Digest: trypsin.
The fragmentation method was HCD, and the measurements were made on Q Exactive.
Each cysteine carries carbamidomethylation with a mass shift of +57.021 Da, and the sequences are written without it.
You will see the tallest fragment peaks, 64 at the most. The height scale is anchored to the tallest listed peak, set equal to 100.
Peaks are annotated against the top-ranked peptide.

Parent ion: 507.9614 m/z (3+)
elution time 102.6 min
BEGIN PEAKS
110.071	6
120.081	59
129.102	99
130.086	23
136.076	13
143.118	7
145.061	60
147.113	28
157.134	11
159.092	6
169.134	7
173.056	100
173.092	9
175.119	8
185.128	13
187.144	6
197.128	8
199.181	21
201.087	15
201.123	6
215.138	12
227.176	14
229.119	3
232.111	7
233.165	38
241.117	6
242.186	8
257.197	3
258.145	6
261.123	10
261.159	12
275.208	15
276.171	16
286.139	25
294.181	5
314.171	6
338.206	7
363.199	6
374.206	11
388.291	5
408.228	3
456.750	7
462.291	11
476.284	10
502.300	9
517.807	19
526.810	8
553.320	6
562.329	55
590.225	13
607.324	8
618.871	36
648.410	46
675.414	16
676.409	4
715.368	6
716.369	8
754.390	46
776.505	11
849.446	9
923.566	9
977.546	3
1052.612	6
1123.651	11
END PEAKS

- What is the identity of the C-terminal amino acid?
  It is lysine (K).

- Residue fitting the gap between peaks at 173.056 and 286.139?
  That is a gap of 113.083, so it matches leucine or isoleucine (L/I) (residue mass 113.084).

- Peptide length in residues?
  Residues: 12.

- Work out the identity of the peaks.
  {"y1": 147.113, "y2": 275.208, "y3": 388.291, "y5": 648.410, "y6": 776.505, "y7": 923.566, "y7^2": 462.291, "y8": 1052.612, "y8^2": 526.810, "y9": 1123.651, "y9^2": 562.329, "y10^2": 618.871, "y11^2": 675.414, "b1": 173.056, "b2": 286.139, "y1-H2O": 129.102, "y1-NH3": 130.086, "y2-H2O": 257.197, "y8-H2O^2": 517.807, "y9-H2O^2": 553.320, "a1": 145.061, "a2": 258.145, "internal LA-CO": 157.134, "internal AE-CO": 173.092, "internal LA": 185.128, "internal LL-CO": 199.181, "internal AE": 201.087, "internal LL": 227.176, "internal IK": 242.186, "internal PY": 261.123, "internal FK": 276.171, "internal LAE": 314.171, "internal PYI": 374.206, "internal KPYI": 502.300, "Imm-F": 120.081, "Imm-Y": 136.076}

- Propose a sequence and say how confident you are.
  1) [Carbamyl]-ELLAEFKPYIKK (highly likely, 90%)

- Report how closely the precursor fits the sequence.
  Using the theoretical m/z of 507.9607, one obtains an error of +1.4 ppm.

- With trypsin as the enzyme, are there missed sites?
  The enzyme failed to cut after K11, giving a count of 1.

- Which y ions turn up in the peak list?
  y1, y2, y3, y5, y6, y7, y8, y9, y10 and y11.